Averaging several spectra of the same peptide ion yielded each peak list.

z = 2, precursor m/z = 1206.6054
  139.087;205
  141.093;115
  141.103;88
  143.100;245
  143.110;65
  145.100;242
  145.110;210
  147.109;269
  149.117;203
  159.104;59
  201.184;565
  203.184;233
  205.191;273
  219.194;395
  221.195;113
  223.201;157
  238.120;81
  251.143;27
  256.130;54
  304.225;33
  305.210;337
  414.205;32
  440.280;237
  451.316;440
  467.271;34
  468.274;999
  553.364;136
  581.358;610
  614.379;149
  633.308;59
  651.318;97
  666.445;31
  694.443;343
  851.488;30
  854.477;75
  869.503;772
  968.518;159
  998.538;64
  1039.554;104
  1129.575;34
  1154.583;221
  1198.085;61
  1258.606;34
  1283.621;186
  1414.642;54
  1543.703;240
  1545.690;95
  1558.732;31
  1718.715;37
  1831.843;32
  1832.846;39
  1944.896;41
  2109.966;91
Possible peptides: {"(itraq8)-YLLC(cam)NADEMEPGTYK(itraq8)": "99%"}
Modified residues: an iTRAQ 8-plex tag on the N-terminus, carbamidomethylation on C4 and an iTRAQ 8-plex tag on K15
Bonds covered: 12 of 14
Protein match: NADH-quinone oxidoreductase subunit F (nuoF, P31979)
Protein positions: 86-100
Order not shown by the fragments: P11-T13
Peak identities:
ion	m/z
b1	468.274
y5	869.503
b2	581.358
y1	451.316
b3	694.443
intact tag	305.210
b10	1543.703
a1	440.280
b7	1154.583
b8	1283.621
b5	968.518
y2	614.379
a2	553.364
b6	1039.554
int(PGT-H2O)	238.120
b4	854.477
y6	998.538
precursor-NH3^2+	1198.085
b9	1414.642
int(PGT)	256.130
y14	1944.896
y13 13C	1832.846
y7	1129.575
y8	1258.606
y13	1831.843
y11	1558.732
a3	666.445
y5-H2O	851.488

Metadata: The biological source of the sample is Escherichia coli. Peptide fragmentation: HCD.